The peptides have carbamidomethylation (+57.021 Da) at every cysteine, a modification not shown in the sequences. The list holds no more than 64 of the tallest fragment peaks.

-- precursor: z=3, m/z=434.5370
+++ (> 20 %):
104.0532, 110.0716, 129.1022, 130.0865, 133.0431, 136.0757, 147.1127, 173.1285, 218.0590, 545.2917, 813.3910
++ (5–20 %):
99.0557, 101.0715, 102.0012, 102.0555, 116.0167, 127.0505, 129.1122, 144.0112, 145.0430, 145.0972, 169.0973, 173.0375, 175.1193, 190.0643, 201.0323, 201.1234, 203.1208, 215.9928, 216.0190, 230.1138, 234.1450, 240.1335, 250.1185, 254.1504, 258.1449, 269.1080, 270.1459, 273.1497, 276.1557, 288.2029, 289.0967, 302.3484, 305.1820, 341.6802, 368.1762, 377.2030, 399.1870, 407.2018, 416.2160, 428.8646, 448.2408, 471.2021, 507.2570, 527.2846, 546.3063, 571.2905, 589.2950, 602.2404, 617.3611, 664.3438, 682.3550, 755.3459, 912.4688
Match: CGATVMHPATEK
Match probability: 99%
Mass error: -0.9 ppm
Bonds covered: 11 of 11
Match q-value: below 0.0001
Observed mass: 1300.589 Da
Order not fixed by the main ion series: none
Fragment matches: 147.1127 = y1, 276.1557 = y2, 377.2030 = y3, 448.2408 = y4, 545.2917 = y5, 273.1497 = y5 2+, 682.3550 = y6, 341.6802 = y6 2+, 813.3910 = y7, 407.2018 = y7 2+, 912.4688 = y8, 507.2570 = y9 2+, 571.2905 = y11 2+, 218.0590 = b2, 289.0967 = b3, 129.1022 = y1-H2O, 130.0865 = y1-NH3, 258.1449 = y2-H2O, 527.2846 = y5-H2O, 664.3438 = y6-H2O, 471.2021 = b5-H2O, 602.2404 = b6-H2O, 133.0431 = a1, 190.0643 = a2, 428.8646 = parent-NH3 3+, 169.0973 = int(PA), 173.1285 = int(TV-CO), 201.1234 = int(TV), 230.1138 = int(GAT), 269.1080 = int(MH), 270.1459 = int(PAT), 368.1762 = int(VMH), 399.1870 = int(PATE), 102.0555 = immonium E, 104.0532 = immonium M, 110.0716 = immonium H

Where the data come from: Taxonomy: Giardia duodenalis assemblage B. Sample details: strain: WBC6; material: trophozoites; genotype: wild type (untransfected); medium: modified TYI-S-33. Digestion protease: trypsin. Instrument = Q Exactive HF; fragmentation = HCD.